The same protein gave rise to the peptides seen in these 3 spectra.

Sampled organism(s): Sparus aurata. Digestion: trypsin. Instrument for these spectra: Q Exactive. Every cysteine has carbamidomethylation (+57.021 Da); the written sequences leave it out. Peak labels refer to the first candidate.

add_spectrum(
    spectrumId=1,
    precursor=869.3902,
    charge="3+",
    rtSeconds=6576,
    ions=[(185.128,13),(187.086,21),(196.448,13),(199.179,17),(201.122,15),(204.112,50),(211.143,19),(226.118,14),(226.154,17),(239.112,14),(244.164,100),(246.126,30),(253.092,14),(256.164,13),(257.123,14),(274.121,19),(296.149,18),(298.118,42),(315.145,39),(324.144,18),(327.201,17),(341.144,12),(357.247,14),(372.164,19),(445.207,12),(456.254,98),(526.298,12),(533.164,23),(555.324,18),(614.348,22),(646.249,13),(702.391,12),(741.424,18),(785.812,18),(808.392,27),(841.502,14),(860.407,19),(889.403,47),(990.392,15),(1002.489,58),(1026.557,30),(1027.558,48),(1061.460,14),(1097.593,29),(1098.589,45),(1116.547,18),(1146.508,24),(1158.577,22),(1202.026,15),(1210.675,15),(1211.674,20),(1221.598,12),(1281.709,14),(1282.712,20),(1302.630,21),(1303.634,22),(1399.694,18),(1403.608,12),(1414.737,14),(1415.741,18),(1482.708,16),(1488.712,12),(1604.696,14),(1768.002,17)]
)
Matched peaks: 244.164 y2 +PK, 357.247 y3 +L, 614.348 y5 +QE, 889.403 y7 +CD, 445.207 y7(2+), 1002.489 y8 +I, 1158.577 y10 +GV, 1302.630 y12 +GS, 1488.712 y14 +AD, 1061.460 y19(2+), 1146.508 y21(2+) +GI, 315.145 b2 +WQ, 372.164 b3 +G, 226.154 y2-H2O, 1202.026 y22-NH3(2+), 298.118 b2-NH3, 533.164 internal-CDQE, 1303.634 y12 isotope
Matches:
  WQGIYMSHDADGSGVICDQELPK (almost certain, 99%)

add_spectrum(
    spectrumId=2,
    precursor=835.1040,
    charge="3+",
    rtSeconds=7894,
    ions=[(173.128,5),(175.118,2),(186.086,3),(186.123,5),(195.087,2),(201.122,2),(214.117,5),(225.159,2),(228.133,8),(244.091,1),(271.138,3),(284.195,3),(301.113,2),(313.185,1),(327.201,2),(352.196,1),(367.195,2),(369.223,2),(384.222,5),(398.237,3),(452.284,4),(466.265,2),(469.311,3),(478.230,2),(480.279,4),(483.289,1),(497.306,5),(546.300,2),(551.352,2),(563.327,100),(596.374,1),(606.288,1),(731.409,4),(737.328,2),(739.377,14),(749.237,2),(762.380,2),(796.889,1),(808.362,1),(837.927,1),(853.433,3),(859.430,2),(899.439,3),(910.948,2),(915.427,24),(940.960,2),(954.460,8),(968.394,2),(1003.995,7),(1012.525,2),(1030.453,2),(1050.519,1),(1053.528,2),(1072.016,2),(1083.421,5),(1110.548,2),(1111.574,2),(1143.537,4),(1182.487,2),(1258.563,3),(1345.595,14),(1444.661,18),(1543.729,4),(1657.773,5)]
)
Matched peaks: 175.118 y1 +R, 369.223 y3 +PP, 563.327 y5 +PP, 739.377 y13(2+), 796.889 y14(2+) +D, 853.433 y15(2+) +I, 910.948 y16(2+) +D, 954.460 y17(2+) +S, 1003.995 y18(2+) +V, 1053.528 y19(2+) +V, 1110.548 y20(2+) +N, 284.195 b3 +GLI, 398.237 b4 +N, 497.306 b5 +V, 596.374 b6 +V, 352.196 y3-NH3, 546.300 y5-NH3, 480.279 b5-NH3, 469.311 a5, 186.123 internal-NV-CO, 214.117 internal-NV, 228.133 internal-IN, 313.185 internal-NVV, 327.201 internal-INV
Matches:
  GLINVVSDIDPSQFRPSDPPPPR (almost certain, 99%)

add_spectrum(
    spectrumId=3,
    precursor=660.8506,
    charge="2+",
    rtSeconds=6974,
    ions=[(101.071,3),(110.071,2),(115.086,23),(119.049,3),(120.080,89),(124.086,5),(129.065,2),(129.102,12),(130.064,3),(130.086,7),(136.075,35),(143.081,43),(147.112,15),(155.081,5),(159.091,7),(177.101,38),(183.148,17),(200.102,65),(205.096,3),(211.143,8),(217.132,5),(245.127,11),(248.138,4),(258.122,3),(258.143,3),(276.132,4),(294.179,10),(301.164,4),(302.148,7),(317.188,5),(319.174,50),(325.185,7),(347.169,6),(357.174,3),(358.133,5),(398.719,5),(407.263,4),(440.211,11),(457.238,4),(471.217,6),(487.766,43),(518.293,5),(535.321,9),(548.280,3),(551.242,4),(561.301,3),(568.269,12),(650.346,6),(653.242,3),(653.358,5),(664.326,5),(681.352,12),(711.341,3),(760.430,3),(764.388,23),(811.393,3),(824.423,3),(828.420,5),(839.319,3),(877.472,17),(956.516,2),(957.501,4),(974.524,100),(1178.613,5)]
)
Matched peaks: 147.112 y1 +K, 294.179 y2 +F, 407.263 y3 +L, 535.321 y4 +Q, 650.346 y5 +D, 764.388 y6 +N, 877.472 y7 +L, 974.524 y8 +P, 487.766 y8(2+), 561.301 y9(2+) +F, 1178.613 y10 +G, 143.081 b2 +AA, 200.102 b3 +G, 347.169 b4 +F, 129.102 y1-H2O, 130.086 y1-NH3, 518.293 y4-NH3, 956.516 y8-H2O, 957.501 y8-NH3, 115.086 a2, 319.174 a4, 129.065 internal-AG, 177.101 internal-GF-CO, 183.148 internal-PL-CO, 205.096 internal-GF, 211.143 internal-PL, 217.132 internal-FP-CO, 245.127 internal-FP, 276.132 internal-AGF, 302.148 internal-GFP, 325.185 internal-PLN, 357.174 internal-DQL, 358.133 internal-NDQ, 440.211 internal-PLND, 471.217 internal-LNDQ, 568.269 internal-PLNDQ, 681.352 internal-PLNDQL, 101.071 imm Q, 120.080 imm F
Matches:
  AAGFPLNDQLFK (almost certain, 99%)

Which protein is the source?
Calpain small subunit 1-like (LOC115569860, A0A671TVS1).

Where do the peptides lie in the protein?
GLINVVSDIDPSQFRPSDPPPPR (214-236), WQGIYMSHDADGSGVICDQELPK (326-348), AAGFPLNDQLFK (352-363).

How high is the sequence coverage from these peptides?
14% coverage, from 58 of 420 residues.